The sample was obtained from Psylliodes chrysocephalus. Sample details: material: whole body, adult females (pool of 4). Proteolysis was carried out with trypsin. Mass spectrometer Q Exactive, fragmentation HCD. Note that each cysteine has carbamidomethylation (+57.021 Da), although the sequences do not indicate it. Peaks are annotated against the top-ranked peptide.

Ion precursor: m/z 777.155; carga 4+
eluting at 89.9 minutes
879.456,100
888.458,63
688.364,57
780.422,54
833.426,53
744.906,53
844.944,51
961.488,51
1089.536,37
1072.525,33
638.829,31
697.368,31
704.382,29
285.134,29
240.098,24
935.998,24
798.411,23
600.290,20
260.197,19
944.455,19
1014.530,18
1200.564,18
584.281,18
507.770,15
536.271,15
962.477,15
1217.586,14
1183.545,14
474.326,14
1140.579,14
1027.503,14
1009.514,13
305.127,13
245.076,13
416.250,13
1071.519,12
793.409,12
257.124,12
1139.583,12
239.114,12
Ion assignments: 260.20 y2 +LK, 474.33 y4 +TL, 704.38 y6 +DD, 833.43 y7 +E, 961.49 y8 +Q, 1089.54 y9 +Q, 1217.59 y10 +Q, 285.13 b2 +HF, 584.28 b5 +ADL, 697.37 b6 +L, 798.41 b7 +T, 1139.58 b10 +PML, 638.83 b11^2+ +H, 688.36 b12^2+ +V, 744.91 b13^2+ +I, 780.42 b14^2+ +A, 844.94 b15^2+ +E, 888.46 b16^2+ +S, 944.46 y8-17, 1071.52 y9-18, 1072.53 y9-17, 536.27 y9-18^2+, 1200.56 y10-17, 600.29 y10-18^2+, 879.46 b16-18^2+, 936.00 b17-18^2+, 245.08 int. ED, 257.12 int. QQ, 1140.58 b10 isotope
Interpretation: HFADLLTPMLHVIAESIQQQEDDTLLK, very high
Calculated mass: 3104.5852 Da | Matched intensity: 85% | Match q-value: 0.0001 | Protein match: Uncharacterized protein (PSYICH_LOCUS3710, A0A9P0CPN2) | Location: 183-209 | Protein's organism: Psylliodes chrysocephalus | Observed mass: 3104.591 Da | Residues the ladder does not order: H1-F2, A3-L5, P8-L10, T24-L25, L26-K27